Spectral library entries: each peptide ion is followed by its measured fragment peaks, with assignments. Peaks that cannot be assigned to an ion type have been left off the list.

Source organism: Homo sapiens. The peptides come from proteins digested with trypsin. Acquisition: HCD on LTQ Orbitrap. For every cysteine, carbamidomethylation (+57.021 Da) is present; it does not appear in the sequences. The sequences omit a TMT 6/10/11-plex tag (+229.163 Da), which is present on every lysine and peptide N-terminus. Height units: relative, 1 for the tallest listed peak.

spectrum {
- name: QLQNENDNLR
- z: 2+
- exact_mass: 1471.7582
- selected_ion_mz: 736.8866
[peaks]
158.0919  0.069 (y1-NH3) / 175.1189  0.429 (y1) / 230.1699  1.000 (cleaved tag) / 288.2035  0.106 (y2) / 330.2336  0.300 (a1)
358.2284  0.718 (b1) / 385.2184  0.075 (y3-NH3) / 402.2456  0.820 (y3) / 471.3109  0.285 (b2) / 599.3719  0.335 (b3)
631.3104  0.071 (y5) / 713.4135  0.195 (b4) / 728.3748  0.500 (parent-NH3 2+) / 760.3530  0.055 (y6) / 842.4542  0.222 (b5)
874.4001  0.201 (y7) / 985.4274  0.132 (y8-NH3) / 1002.4570  0.173 (y8) / 1054.4939  0.080 (b7-NH3) / 1071.5215  0.387 (b7)
1097.5247  0.077 (y9-H2O) / 1115.5386  0.444 (y9) / 1185.5673  0.189 (b8)
}
Reliability: 0.99

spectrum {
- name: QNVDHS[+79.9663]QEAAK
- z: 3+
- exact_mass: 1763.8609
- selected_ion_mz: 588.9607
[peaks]
110.0712  0.312 (immonium H) / 230.1701  0.203 (cleaved tag) / 253.0933  0.039 (int. DH) / 358.2288  0.074 (b1) / 376.2755  0.329 (y1)
403.2105  0.041 (b5-H2O 2+) / 412.2161  0.200 (b5 2+) / 446.7272  0.297 (b6-H3PO4 2+) / 447.3124  0.415 (y2) / 455.2401  0.175 (b2-NH3)
472.2712  0.129 (b2) / 491.2688  0.198 (y7-H3PO4 2+) / 495.7150  0.053 (b6 2+) / 510.7559  0.285 (b7-H3PO4 2+) / 518.3495  0.528 (y3)
543.3444  0.066 (a3) / 556.3008  1.000 (parent-H3PO4 3+) / 571.3393  0.113 (b3) / 575.2775  0.234 (b8-H3PO4 2+) / 610.7982  0.133 (b9-H3PO4 2+)
624.2650  0.063 (b8 2+) / 629.3817  0.082 (y4-H2O) / 647.3928  0.325 (y4) / 686.3663  0.694 (b4) / 758.4258  0.079 (y5-NH3)
775.4503  0.099 (y5) / 795.4328  0.040 (a5) / 823.4246  0.076 (b5) / 844.4713  0.168 (y6-H3PO4) / 892.4507  0.049 (b6-H3PO4)
}
Reliability: 0.99